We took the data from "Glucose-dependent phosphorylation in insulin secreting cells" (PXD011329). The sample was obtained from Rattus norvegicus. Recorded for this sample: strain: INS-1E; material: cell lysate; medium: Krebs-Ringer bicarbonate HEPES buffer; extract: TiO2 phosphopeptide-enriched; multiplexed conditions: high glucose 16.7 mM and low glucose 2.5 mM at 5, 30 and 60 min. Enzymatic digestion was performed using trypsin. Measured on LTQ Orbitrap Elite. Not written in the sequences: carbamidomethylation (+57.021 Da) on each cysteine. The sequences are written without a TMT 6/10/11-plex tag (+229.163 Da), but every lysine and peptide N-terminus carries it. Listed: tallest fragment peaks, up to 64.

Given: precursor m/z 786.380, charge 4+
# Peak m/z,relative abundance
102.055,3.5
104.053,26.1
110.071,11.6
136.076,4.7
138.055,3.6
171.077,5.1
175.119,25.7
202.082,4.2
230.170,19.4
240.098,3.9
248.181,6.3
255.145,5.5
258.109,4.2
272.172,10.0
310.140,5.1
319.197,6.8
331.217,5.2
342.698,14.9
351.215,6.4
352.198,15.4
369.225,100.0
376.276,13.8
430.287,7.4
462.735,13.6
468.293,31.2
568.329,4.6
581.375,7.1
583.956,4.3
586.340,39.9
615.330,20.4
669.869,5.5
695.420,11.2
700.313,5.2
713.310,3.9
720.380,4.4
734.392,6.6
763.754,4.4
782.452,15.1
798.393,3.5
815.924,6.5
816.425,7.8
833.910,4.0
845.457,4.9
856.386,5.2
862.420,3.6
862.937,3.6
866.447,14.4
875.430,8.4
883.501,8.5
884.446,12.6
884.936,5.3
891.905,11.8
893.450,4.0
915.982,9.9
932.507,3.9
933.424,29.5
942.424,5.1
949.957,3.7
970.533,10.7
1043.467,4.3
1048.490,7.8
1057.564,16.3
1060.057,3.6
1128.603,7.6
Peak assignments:
y1: 175.119
y2: 272.172
y3: 369.225
y4: 468.293
y5: 581.375
y6: 695.420
y7: 782.452
y8: 883.501
y9: 970.533
y10: 1057.564
y11: 1128.603
b1: 331.217
b2: 430.287
b10 2+: 700.313
b14 2+: 856.386
b15 2+: 891.905
b16 2+: 942.424
b18 2+: 1043.467
y2-NH3: 255.145
y3-H2O: 351.215
y3-NH3: 352.198
b4-H3PO4: 586.340
b8-H3PO4: 1048.490
b16-H2O 2+: 933.424
internal-SN: 202.082
M immonium: 104.053
whole tag: 230.170
Match: TVSS[Phospho]PPTS[Phospho]PRPGSAATMASSTSNIVPPR
Match confidence: moderate
Not ruled out: TVS[Phospho]SPPTS[Phospho]PRPGSAATMASSTSNIVPPR, very low; TVSS[Phospho]PPT[Phospho]SPRPGSAATMASSTSNIVPPR, very low
Precursor neutral mass: 3141.491 Da